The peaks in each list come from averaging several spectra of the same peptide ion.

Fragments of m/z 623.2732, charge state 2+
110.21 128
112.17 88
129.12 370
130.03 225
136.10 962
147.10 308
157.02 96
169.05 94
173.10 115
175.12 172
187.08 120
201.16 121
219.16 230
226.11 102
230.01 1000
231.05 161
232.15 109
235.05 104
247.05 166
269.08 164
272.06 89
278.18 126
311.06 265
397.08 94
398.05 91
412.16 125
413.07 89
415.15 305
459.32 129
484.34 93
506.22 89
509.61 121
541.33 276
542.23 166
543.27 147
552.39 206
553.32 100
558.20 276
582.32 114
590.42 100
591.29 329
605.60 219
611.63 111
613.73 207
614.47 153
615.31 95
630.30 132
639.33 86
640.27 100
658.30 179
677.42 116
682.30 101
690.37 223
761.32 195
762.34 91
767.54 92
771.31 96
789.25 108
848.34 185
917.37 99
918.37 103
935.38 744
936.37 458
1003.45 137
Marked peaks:
| m/z | ion |
|---|---|
| 147.10 | y1 |
| 278.18 | y2 |
| 415.15 | y3 |
| 543.27 | y4 |
| 690.37 | y5 |
| 761.32 | y6 |
| 848.34 | y7 |
| 935.38 | y8 |
| 311.06 | b2 |
| 398.05 | b3 |
| 129.12 | y1-H2O |
| 917.37 | y8-H2O |
| 918.37 | y8-NH3 |
| 614.47 | precursor-H2O^2 |
| 762.34 | y6 isotope |
| 936.37 | y8 isotope |
Sequence: YM(ox)SSAFQHMK - 99%
PTMs: oxidation on M2
Explained intensity: 32%
Cleavages seen: 8 of 9
Order not shown by the fragments: Y1-M2

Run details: The analysed material came from Zea mays. The fragments were produced by HCD. Low-resolution MS/MS; allow 0.5 m/z on fragment masses.